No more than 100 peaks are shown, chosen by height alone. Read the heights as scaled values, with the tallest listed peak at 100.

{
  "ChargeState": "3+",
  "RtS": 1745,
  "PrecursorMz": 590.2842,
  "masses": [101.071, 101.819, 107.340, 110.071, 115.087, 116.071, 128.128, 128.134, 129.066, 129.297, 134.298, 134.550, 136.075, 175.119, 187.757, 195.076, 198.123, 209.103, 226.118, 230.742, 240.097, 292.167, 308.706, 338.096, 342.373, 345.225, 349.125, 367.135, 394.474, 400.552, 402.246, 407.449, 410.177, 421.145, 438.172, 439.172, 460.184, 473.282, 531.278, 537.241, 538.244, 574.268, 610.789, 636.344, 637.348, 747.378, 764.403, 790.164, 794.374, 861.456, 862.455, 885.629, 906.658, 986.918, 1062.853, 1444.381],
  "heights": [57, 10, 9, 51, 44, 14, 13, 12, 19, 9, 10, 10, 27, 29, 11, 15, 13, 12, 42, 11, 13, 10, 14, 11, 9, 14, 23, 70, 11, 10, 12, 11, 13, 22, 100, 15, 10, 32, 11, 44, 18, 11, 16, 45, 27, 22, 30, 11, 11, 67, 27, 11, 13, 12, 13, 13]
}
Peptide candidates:
#1 DNHAVQQDPQYQGLR (very strong)
Mods: none | Calculated monoisotopic mass: 1767.8289 Da | Precursor mass error: +1.1 ppm | Bonds covered: 9 of 14 | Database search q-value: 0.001 | From protein: Serine--tRNA ligase, mitochondrial (SARS2, G1SDU8) | Location: 125-139 | Organism: Oryctolagus cuniculus | Precursor neutral mass: 1767.831 Da
Fragment annotation: 101.071 imm Q, 110.071 imm H, 128.128 tag reporter, 128.134 tag reporter, 136.075 imm Y, 175.119 y1, 198.123 int(PQ-28), 209.103 int(HA), 226.118 int(PQ), 345.225 y3, 349.125 b3-18, 367.135 b3, 410.177 a4, 421.145 b4-17, 438.172 b4, 439.172 b4 isotope, 473.282 y4, 537.241 b5, 538.244 b5 isotope, 636.344 y5, 637.348 y5 isotope, 747.378 y6-17, 764.403 y6, 861.456 y7, 862.455 y7 isotope

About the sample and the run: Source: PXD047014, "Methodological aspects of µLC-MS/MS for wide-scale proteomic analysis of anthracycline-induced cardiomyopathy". Origin (species): Oryctolagus cuniculus. Recorded for this sample: strain: New Zealand White; material: left ventricular myocardium; tmt channels: daunorubicin-treated and saline control, 3 animals each. The proteins were cleaved with trypsin. Fragmentation was carried out by HCD, with Q Exactive as the instrument.